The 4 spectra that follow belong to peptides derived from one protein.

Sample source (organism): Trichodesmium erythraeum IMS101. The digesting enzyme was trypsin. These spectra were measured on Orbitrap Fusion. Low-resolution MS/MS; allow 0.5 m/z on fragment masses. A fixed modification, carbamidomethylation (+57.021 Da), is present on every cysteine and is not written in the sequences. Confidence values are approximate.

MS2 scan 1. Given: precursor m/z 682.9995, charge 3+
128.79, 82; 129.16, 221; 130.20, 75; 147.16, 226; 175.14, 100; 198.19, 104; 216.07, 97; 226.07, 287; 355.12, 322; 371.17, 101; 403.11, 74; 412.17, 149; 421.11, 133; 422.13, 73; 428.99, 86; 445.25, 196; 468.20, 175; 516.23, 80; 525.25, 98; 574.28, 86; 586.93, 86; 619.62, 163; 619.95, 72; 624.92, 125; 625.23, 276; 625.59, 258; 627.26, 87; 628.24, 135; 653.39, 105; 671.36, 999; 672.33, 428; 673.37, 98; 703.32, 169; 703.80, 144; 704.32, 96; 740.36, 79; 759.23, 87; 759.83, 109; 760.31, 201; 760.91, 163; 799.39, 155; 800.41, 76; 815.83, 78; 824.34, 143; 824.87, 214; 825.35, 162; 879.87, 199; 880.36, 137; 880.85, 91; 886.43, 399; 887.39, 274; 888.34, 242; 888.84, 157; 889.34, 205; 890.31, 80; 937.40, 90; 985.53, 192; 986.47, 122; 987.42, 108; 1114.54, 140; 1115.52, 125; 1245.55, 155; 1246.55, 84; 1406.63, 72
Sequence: SSPQELCMEVSKPEGQIK
Confidence: very strong
Competing matches: n/a
Peaks accounted for:
128.79, 82 ?; 129.16, 221 y1-H2O; 130.20, 75 ?; 147.16, 226 y1; 175.14, 100 b2; 198.19, 104 ?; 216.07, 97 ?; 226.07, 287 ?; 355.12, 322 ?; 371.17, 101 y3-NH3; 403.11, 74 ?; 412.17, 149 ?; 421.11, 133 ?; 422.13, 73 ?; 428.99, 86 ?; 445.25, 196 y4; 468.20, 175 ?; 516.23, 80 ?; 525.25, 98 ?; 574.28, 86 y5; 586.93, 86 ?; 619.62, 163 ?; 619.95, 72 ?; 624.92, 125 b11 2+; 625.23, 276 ?; 625.59, 258 ?; 627.26, 87 ?; 628.24, 135 ?; 653.39, 105 ?; 671.36, 999 y6; 672.33, 428 y6 isotope; 673.37, 98 ?; 703.32, 169 y12 2+; 703.80, 144 ?; 704.32, 96 ?; 740.36, 79 ?; 759.23, 87 ?; 759.83, 109 ?; 760.31, 201 y13 2+; 760.91, 163 ?; 799.39, 155 y7; 800.41, 76 y7 isotope; 815.83, 78 ?; 824.34, 143 ?; 824.87, 214 y14 2+; 825.35, 162 ?; 879.87, 199 ?; 880.36, 137 ?; 880.85, 91 ?; 886.43, 399 y8; 887.39, 274 y8 isotope; 888.34, 242 ?; 888.84, 157 y15 2+; 889.34, 205 ?; 890.31, 80 ?; 937.40, 90 y16 2+; 985.53, 192 y9; 986.47, 122 y9 isotope; 987.42, 108 ?; 1114.54, 140 y10; 1115.52, 125 y10 isotope; 1245.55, 155 y11; 1246.55, 84 y11 isotope; 1406.63, 72 ?

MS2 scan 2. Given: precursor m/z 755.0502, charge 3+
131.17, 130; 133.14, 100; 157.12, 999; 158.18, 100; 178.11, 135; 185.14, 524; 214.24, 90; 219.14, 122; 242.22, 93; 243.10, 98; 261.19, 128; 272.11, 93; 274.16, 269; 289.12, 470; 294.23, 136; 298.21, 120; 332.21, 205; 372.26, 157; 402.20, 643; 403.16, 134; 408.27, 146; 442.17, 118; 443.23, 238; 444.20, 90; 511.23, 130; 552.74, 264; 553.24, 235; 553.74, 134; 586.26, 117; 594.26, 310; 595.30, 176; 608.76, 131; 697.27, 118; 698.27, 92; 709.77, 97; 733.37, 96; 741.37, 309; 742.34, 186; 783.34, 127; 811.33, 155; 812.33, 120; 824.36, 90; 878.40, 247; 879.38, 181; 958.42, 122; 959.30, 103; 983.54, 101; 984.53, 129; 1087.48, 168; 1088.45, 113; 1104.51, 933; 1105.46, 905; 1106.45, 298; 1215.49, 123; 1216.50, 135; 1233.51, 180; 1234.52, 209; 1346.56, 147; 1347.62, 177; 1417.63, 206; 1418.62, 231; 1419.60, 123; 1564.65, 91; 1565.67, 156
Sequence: AILCQLFALEPEHFWNFK
Confidence: very strong
Competing matches: n/a
Peaks accounted for:
131.17, 130 ?; 133.14, 100 ?; 157.12, 999 a2; 158.18, 100 ?; 178.11, 135 ?; 185.14, 524 b2; 214.24, 90 ?; 219.14, 122 ?; 242.22, 93 ?; 243.10, 98 ?; 261.19, 128 ?; 272.11, 93 ?; 274.16, 269 ?; 289.12, 470 ?; 294.23, 136 y2; 298.21, 120 b3; 332.21, 205 ?; 372.26, 157 ?; 402.20, 643 ?; 403.16, 134 ?; 408.27, 146 y3; 442.17, 118 ?; 443.23, 238 ?; 444.20, 90 ?; 511.23, 130 ?; 552.74, 264 y8 2+; 553.24, 235 ?; 553.74, 134 ?; 586.26, 117 b5; 594.26, 310 y4; 595.30, 176 ?; 608.76, 131 ?; 697.27, 118 ?; 698.27, 92 ?; 709.77, 97 y11 2+; 733.37, 96 ?; 741.37, 309 y5; 742.34, 186 y5 isotope; 783.34, 127 y12 2+; 811.33, 155 ?; 812.33, 120 ?; 824.36, 90 ?; 878.40, 247 y6; 879.38, 181 ?; 958.42, 122 ?; 959.30, 103 ?; 983.54, 101 y15 2+; 984.53, 129 ?; 1087.48, 168 y8-NH3 or y17-H2O 2+; 1088.45, 113 ?; 1104.51, 933 y8; 1105.46, 905 ?; 1106.45, 298 ?; 1215.49, 123 y9-H2O; 1216.50, 135 y9-NH3; 1233.51, 180 y9; 1234.52, 209 ?; 1346.56, 147 y10; 1347.62, 177 ?; 1417.63, 206 y11; 1418.62, 231 ?; 1419.60, 123 ?; 1564.65, 91 y12; 1565.67, 156 ?

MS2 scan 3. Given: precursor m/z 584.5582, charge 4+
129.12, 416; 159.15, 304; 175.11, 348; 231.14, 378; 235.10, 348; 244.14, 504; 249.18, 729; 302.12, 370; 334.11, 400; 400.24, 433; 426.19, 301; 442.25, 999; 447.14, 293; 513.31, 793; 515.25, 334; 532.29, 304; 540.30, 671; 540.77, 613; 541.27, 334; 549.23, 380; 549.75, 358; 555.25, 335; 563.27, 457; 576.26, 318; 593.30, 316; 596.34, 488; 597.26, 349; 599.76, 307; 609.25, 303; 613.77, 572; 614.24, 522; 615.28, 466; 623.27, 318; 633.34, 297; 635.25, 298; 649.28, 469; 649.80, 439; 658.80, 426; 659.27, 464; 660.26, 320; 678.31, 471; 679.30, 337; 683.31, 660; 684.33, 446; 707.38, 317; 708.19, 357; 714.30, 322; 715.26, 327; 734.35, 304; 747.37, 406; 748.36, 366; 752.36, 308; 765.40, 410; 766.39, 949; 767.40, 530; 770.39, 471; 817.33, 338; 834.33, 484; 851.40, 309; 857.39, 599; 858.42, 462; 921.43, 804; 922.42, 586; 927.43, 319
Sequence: EFLKDVHLDFAVSSSM[Oxidation]LRPK
Confidence: very strong
Competing matches: n/a
Peaks accounted for:
129.12, 416 ?; 159.15, 304 ?; 175.11, 348 ?; 231.14, 378 ?; 235.10, 348 ?; 244.14, 504 y2; 249.18, 729 a2; 302.12, 370 ?; 334.11, 400 ?; 400.24, 433 y3; 426.19, 301 ?; 442.25, 999 ?; 447.14, 293 ?; 513.31, 793 y4; 515.25, 334 ?; 532.29, 304 ?; 540.30, 671 ?; 540.77, 613 ?; 541.27, 334 ?; 549.23, 380 ?; 549.75, 358 ?; 555.25, 335 ?; 563.27, 457 ?; 576.26, 318 ?; 593.30, 316 ?; 596.34, 488 ?; 597.26, 349 ?; 599.76, 307 ?; 609.25, 303 ?; 613.77, 572 ?; 614.24, 522 ?; 615.28, 466 ?; 623.27, 318 ?; 633.34, 297 b5; 635.25, 298 ?; 649.28, 469 ?; 649.80, 439 ?; 658.80, 426 ?; 659.27, 464 ?; 660.26, 320 ?; 678.31, 471 ?; 679.30, 337 ?; 683.31, 660 ?; 684.33, 446 ?; 707.38, 317 ?; 708.19, 357 ?; 714.30, 322 ?; 715.26, 327 ?; 734.35, 304 y13 2+; 747.37, 406 y6; 748.36, 366 ?; 752.36, 308 ?; 765.40, 410 ?; 766.39, 949 ?; 767.40, 530 ?; 770.39, 471 ?; 817.33, 338 ?; 834.33, 484 y7; 851.40, 309 ?; 857.39, 599 ?; 858.42, 462 ?; 921.43, 804 y8; 922.42, 586 y8 isotope; 927.43, 319 ?

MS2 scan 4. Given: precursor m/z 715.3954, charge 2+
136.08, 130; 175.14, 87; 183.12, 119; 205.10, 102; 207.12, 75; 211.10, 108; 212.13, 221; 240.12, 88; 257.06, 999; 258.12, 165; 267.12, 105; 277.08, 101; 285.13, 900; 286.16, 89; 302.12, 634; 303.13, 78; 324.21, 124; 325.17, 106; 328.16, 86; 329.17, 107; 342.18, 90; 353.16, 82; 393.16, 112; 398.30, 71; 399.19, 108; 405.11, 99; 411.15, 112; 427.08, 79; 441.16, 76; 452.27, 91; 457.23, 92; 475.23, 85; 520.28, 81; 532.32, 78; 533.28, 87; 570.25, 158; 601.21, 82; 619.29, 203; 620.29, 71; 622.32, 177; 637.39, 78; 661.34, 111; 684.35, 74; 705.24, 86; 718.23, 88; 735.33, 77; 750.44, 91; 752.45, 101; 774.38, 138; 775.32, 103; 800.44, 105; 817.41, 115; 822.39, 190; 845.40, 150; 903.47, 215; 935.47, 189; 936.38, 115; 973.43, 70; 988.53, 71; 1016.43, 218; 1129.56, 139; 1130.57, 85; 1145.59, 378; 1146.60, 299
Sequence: HFPILSLFEQAK
Confidence: very strong
Competing matches: n/a
Peaks accounted for:
136.08, 130 ?; 175.14, 87 ?; 183.12, 119 ?; 205.10, 102 ?; 207.12, 75 ?; 211.10, 108 ?; 212.13, 221 ?; 240.12, 88 ?; 257.06, 999 a2; 258.12, 165 ?; 267.12, 105 b2-H2O; 277.08, 101 ?; 285.13, 900 b2; 286.16, 89 ?; 302.12, 634 ?; 303.13, 78 ?; 324.21, 124 ?; 325.17, 106 ?; 328.16, 86 y3-H2O; 329.17, 107 y3-NH3; 342.18, 90 ?; 353.16, 82 ?; 393.16, 112 ?; 398.30, 71 ?; 399.19, 108 ?; 405.11, 99 ?; 411.15, 112 ?; 427.08, 79 ?; 441.16, 76 ?; 452.27, 91 ?; 457.23, 92 y4-H2O; 475.23, 85 y4; 520.28, 81 ?; 532.32, 78 ?; 533.28, 87 ?; 570.25, 158 ?; 601.21, 82 ?; 619.29, 203 ?; 620.29, 71 ?; 622.32, 177 y5; 637.39, 78 ?; 661.34, 111 ?; 684.35, 74 ?; 705.24, 86 ?; 718.23, 88 ?; 735.33, 77 y6; 750.44, 91 ?; 752.45, 101 ?; 774.38, 138 ?; 775.32, 103 ?; 800.44, 105 ?; 817.41, 115 ?; 822.39, 190 y7; 845.40, 150 ?; 903.47, 215 ?; 935.47, 189 y8; 936.38, 115 y8 isotope; 973.43, 70 ?; 988.53, 71 ?; 1016.43, 218 ?; 1129.56, 139 ?; 1130.57, 85 ?; 1145.59, 378 y10; 1146.60, 299 y10 isotope

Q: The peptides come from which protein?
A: Phosphoglycerate mutase (Tery_2181, Q113B2).

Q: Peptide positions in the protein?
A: SSPQELCMEVSKPEGQIK (113-130), HFPILSLFEQAK (131-142), EFLKDVHLDFAVSSSMLRPK (277-296), AILCQLFALEPEHFWNFK (392-409).

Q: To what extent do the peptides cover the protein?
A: 68/452 residues (15%).